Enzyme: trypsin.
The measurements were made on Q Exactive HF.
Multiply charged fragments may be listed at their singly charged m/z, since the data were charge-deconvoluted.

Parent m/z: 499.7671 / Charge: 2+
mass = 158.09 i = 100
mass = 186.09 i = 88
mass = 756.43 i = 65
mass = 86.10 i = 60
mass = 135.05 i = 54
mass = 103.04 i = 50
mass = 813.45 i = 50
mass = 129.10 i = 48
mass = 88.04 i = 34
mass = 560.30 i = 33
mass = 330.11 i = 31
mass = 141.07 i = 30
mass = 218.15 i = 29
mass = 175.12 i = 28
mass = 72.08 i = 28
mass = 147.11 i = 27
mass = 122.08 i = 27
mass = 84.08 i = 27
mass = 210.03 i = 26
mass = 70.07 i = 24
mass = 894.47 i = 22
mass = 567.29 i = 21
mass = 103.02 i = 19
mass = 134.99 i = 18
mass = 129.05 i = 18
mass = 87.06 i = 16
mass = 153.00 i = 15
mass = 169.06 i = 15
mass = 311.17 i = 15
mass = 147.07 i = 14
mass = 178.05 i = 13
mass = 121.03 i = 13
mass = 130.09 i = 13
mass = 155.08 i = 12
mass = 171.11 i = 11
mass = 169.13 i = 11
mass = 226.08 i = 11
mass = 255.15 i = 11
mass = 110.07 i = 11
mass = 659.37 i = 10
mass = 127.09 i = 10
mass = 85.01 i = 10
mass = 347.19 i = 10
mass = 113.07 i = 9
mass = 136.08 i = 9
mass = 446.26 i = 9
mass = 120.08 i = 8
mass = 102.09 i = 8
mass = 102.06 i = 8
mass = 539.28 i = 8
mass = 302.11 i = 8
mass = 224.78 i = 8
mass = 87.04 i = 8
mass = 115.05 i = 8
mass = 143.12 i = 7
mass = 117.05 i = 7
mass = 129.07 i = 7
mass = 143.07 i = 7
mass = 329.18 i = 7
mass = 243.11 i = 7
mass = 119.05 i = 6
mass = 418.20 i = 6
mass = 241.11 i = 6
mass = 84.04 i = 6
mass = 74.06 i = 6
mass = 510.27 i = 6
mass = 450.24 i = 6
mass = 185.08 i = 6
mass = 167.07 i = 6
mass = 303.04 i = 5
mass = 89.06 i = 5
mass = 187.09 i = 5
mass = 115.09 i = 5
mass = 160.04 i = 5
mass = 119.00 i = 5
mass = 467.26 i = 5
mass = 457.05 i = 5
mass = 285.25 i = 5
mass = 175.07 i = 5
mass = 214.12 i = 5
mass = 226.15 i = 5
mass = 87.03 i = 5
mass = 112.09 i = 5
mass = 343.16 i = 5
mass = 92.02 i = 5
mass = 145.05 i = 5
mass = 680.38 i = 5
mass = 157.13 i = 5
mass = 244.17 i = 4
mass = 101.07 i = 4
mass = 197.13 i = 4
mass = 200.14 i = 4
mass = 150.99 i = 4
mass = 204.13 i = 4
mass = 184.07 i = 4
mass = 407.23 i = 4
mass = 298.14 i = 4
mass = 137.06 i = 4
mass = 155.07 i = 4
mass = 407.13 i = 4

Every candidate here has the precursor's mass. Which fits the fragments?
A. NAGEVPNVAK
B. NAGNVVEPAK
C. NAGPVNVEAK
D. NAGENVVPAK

Answer: C
Matches (b and y ions) = 7 for A, 7 for B, 11 for C and 7 for D.

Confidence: high
Ion assignments:
ion	m/z
imm. P	70.07
imm. V	72.08
imm. E-H2O	84.04
imm. K-NH3	84.08
a1	87.06
imm. E	102.06
y1-H2O	129.10
y1-NH3	130.09
y1	147.11
a2	158.09
b2-NH3	169.06
b2	186.09
b2 13C	187.09
y2-H2O	200.14
y2	218.15
b3-NH3	226.08
b3	243.11
int. PVN	311.17
y3-H2O	329.18
int. NVE	343.16
y3	347.19
y8++	407.23
y4	446.26
int. PVNVE	539.28
y5	560.30
y6	659.37
y7	756.43
y8	813.45